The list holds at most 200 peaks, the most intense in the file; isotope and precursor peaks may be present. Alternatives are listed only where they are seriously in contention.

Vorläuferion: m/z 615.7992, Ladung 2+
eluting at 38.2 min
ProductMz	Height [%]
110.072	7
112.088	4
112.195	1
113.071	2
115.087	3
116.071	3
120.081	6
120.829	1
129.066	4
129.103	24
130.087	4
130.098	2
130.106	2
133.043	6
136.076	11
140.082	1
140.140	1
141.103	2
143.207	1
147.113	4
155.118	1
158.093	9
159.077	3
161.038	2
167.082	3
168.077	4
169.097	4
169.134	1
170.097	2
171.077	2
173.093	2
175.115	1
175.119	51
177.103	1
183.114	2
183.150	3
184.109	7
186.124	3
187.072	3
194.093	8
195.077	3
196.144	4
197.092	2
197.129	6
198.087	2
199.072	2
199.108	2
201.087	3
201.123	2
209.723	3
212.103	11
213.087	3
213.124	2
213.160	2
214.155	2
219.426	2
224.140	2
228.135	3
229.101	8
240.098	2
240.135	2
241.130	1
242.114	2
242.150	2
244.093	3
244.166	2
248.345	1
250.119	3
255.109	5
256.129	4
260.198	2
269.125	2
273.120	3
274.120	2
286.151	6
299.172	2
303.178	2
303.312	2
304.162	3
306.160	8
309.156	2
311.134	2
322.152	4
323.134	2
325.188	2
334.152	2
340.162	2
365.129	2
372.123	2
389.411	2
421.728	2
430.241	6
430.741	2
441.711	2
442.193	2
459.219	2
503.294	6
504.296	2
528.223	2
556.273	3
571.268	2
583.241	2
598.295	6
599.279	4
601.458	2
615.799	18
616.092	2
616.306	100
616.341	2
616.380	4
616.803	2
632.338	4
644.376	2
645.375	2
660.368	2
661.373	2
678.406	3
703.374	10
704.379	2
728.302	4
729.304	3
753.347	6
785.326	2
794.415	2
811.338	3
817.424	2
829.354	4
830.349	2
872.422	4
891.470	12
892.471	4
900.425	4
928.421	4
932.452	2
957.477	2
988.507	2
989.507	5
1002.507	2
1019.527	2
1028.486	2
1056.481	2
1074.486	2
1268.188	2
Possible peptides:
1) C[Pyro-carbamidomethyl]IDRAETVQR, probability 75%
2) none of these, probability 25%
Neutral mass: 1229.584 Da
Assignments: 112.09 R-NH3 immonium, 158.09 y1-NH3+, 175.12 y1+, 229.10 a2+, 286.15 y2-NH3+, 303.18 y2+, 372.12 b3+, 421.73 y7-NH3++, 430.24 y7++, 430.74 y7++ iso1, 503.29 y4+, 504.30 y4+ iso1, 528.22 b4+, 615.80 precursor++, 632.34 y5+, 703.37 y6+, 704.38 y6+ iso1, 728.30 b6+, 729.30 b6+ iso1, 811.34 b7-H2O+, 829.35 b7+, 900.43 a8+, 928.42 b8+, 957.48 y8-NH3+, 1028.49 a9+, 1056.48 b9+

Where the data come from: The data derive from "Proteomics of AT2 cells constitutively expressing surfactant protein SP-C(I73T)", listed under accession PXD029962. Sample source (organism): Mus musculus. Sample details: strain: C57BL/6J; material: isolated lung alveolar type 2 cells; genotype: Sftpc I73T knock-in with Emc3 deletion in AT2 cells (I73T/CreERT;Emc3 flox/flox). The proteins had been digested by trypsin. Acquisition details: instrument Q Exactive HF, fragmentation HCD.